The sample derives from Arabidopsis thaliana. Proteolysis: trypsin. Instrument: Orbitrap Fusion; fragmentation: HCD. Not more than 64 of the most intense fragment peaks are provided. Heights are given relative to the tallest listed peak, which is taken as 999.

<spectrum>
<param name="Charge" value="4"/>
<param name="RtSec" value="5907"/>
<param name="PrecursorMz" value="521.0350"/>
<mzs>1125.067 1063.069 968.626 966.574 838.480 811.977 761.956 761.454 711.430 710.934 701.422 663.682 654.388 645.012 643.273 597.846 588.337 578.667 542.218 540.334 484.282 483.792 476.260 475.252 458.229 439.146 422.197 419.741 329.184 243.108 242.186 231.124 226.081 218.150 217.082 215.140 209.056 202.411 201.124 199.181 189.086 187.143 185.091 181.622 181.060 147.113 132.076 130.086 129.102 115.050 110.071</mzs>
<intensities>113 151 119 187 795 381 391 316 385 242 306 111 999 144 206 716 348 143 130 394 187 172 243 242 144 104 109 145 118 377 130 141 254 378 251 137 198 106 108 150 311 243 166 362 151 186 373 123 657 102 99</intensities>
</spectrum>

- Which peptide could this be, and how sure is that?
  NQSETTLLDLKHLLQEAK (confidence 0.99)

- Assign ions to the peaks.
  110.07 = imm H | 129.10 = y1-H2O | 130.09 = y1-NH3 | 147.11 = y1 | 187.14 = internal TL-CO | 189.09 = internal SE-CO | 201.12 = y2-NH3 | 215.14 = internal TL | 217.08 = internal SE | 218.15 = y2 | 226.08 = b2-NH3 | 242.19 = internal LK | 243.11 = b2 | 329.18 = y3-H2O | 419.74 = y7^2 | 458.23 = y4-NH3 | 475.25 = y4 | 483.79 = y8^2 | 540.33 = y9^2 | 542.22 = b5-H2O | 588.34 = y5 | 597.85 = y10^2 | 643.27 = b6-H2O | 654.39 = y11^2 | 701.42 = y6 | 710.93 = y12^2 | 711.43 = y12^2 13C | 761.45 = y13^2 | 761.96 = y13^2 13C | 811.98 = y14^2 | 838.48 = y7 | 966.57 = y8